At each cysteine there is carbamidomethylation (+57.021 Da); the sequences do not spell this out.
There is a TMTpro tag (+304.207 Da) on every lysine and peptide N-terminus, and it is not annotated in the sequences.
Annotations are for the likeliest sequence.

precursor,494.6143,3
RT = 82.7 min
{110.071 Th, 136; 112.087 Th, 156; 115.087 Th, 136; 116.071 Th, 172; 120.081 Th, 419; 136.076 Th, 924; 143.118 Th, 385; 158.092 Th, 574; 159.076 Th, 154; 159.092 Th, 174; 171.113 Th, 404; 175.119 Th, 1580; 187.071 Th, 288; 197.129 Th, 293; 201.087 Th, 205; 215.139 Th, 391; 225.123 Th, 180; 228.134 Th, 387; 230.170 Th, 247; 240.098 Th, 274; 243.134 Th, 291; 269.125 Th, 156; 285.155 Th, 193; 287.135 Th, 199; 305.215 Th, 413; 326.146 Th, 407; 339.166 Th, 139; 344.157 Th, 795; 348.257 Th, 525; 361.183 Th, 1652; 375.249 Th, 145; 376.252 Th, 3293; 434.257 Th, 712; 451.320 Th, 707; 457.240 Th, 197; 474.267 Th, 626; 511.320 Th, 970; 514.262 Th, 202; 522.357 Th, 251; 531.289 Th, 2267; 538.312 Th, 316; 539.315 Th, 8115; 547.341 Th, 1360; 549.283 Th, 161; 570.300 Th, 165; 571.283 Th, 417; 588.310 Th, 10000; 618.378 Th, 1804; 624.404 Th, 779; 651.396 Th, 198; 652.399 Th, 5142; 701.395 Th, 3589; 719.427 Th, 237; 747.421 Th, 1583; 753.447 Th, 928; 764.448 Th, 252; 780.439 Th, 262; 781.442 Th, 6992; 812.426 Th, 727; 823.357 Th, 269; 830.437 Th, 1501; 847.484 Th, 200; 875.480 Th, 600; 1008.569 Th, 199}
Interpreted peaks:
175.119	y1 +R
361.183	y3 +GE
474.267	y4 +L
531.289	y5 +G
588.310	y6 +G
701.395	y7 +L
830.437	y8 +E
376.252	b1 +A
539.315	b2 +Y
652.399	b3 +L
781.442	b4 +E
1008.569	b7 +LGG
158.092	y1-17
287.135	y2-17
344.157	y3-17
457.240	y4-17
514.262	y5-17
570.300	y6-18
571.283	y6-17
812.426	y8-18
348.257	a1
511.320	a2
624.404	a3
753.447	a4
143.118	internal LG-28
159.076	internal GE-28
171.113	internal LG
187.071	internal GE
215.139	internal LE-28
225.123	internal LE-18
228.134	internal LGG
243.134	internal LE
285.155	internal GGLG
112.087	Imm-R-17
136.076	Imm-Y
305.215	whole tag
First choice: AYLELGGLGER
ID confidence: favoured
Other contenders: AYIELGGLGER [outside chance]

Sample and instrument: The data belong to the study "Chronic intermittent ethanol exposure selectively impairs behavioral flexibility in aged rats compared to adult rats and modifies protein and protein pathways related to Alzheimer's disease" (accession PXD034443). Sample: Rattus norvegicus. Sample conditions: material: hippocampus; time: young adult (8 weeks old at start); tmt mix: ethanol gavage and water gavage rats; fraction: 2. For digestion, trypsin was used. Instrument used: Q Exactive HF.